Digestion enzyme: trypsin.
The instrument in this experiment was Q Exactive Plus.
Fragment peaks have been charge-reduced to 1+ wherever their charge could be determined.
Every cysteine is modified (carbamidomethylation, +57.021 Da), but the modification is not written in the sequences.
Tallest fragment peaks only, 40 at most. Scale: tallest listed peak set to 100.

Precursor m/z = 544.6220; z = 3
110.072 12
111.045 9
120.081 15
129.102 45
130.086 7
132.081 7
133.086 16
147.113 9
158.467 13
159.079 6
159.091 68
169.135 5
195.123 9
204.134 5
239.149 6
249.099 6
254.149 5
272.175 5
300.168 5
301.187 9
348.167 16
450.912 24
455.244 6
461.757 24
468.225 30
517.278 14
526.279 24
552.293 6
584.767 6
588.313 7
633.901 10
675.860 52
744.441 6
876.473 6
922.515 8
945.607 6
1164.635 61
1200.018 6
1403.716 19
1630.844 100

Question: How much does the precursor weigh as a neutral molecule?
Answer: Neutral mass: 1630.844 Da; formula: (m/z − 1.00728) × 3.

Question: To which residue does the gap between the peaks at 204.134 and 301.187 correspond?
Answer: The two peaks differ by 97.053; this matches proline (P), residue mass 97.053.

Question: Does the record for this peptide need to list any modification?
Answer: Yes, record cyclisation to pyroglutamate on the N-terminus.

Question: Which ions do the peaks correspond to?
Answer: 147.113 (y1); 204.134 (y2); 301.187 (y3); 552.293 (y5); 922.515 (y8); 461.757 (y8²⁺); 526.279 (y9²⁺); 1164.635 (y10); 675.860 (y11²⁺); 450.912 (y11³⁺); 468.225 (b4); 129.102 (y1-H2O); 130.086 (y1-NH3); 517.278 (y9-H2O²⁺); 254.149 (a3); 272.175 (internal-IW-CO); 300.168 (internal-IW); 110.072 (imm H); 159.091 (imm W)

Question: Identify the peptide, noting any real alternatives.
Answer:
1) [-17.0265]-QGIWIEKLEHNPGK [almost certain]